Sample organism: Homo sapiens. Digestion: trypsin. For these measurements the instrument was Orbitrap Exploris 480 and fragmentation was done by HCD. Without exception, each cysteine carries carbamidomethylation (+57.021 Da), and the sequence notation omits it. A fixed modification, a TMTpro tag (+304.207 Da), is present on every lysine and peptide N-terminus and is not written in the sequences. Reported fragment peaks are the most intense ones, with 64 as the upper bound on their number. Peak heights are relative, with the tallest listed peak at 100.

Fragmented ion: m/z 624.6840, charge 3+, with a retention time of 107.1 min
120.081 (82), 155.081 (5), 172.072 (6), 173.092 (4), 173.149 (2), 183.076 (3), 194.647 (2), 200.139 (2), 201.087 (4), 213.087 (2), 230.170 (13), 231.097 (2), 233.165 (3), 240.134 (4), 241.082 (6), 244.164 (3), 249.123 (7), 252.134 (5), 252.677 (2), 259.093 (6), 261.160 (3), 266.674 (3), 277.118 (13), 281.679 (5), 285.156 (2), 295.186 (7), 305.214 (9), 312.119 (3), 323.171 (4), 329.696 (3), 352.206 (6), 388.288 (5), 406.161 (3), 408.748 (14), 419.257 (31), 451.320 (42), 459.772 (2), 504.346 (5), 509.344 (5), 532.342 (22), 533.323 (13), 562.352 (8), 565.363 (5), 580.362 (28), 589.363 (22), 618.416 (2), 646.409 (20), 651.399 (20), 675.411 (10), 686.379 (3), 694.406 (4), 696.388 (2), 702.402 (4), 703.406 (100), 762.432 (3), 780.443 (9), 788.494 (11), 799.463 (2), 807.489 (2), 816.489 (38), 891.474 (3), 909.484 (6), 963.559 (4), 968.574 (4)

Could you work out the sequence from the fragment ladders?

Precursor m/z = 624.6840, charge = 3+, neutral mass = 1871.030 Da.

y ladder, read from the C-terminal end, beginning with water plus a proton (19.018):
y1 451.320: +432.302 = K(+304.21)
y2 580.362: +129.042 = E
y3 651.399: +71.037 = A
y4 780.443: +129.044 = E
y5 909.484: +129.041 = E
MH+ exceeds the last y ion by 962.55, corresponding to a stretch of undetermined residues

Reading the b ions from the N-terminus, with a proton (1.007) as the start:
b1 419.257: +418.250 = N with the terminal +304.21
b2 532.342: +113.085 = L/I
b3 589.363: +57.021 = G
b4 703.406: +114.043 = N
b5 816.489: +113.083 = L/I
b6 963.559: +147.070 = F

Spectrum assigned to NIGNLFEEAEK (calc. 1871.029 Da). The steps do not tell L from I, so the letters chosen there are not shown by the ladders.

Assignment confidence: 99%
Labelled peaks: 120.081 is imm. F, 172.072 is internal-GN, 173.092 is internal-EA-CO, 183.076 is internal-EA-H2O, 201.087 is internal-EA, 231.097 is internal-EE-CO, 233.165 is internal-LF-CO, 241.082 is internal-EE-H2O, 249.123 is internal-FE-CO, 259.093 is internal-EE, 261.160 is internal-LF, 277.118 is internal-FE, 281.679 is y2-H2O++, 285.156 is internal-IGN, 305.214 is tag ion, 406.161 is internal-FEE, 419.257 is b1, 451.320 is y1, 504.346 is a2, 532.342 is b2, 562.352 is y2-H2O, 580.362 is y2, 589.363 is b3, 651.399 is y3, 675.411 is a4, 686.379 is b4-NH3, 703.406 is b4, 762.432 is y4-H2O, 780.443 is y4, 788.494 is a5, 799.463 is b5-NH3, 816.489 is b5, 891.474 is y5-H2O, 909.484 is y5, 963.559 is b6
Probably mixed in: IDIPPGAVLENK, charge 3, m/z 625.38; its peaks: 533.323 is b2, 565.363 is y2, 646.409 is b3, 694.406 is y3, 807.489 is y4, 968.574 is b7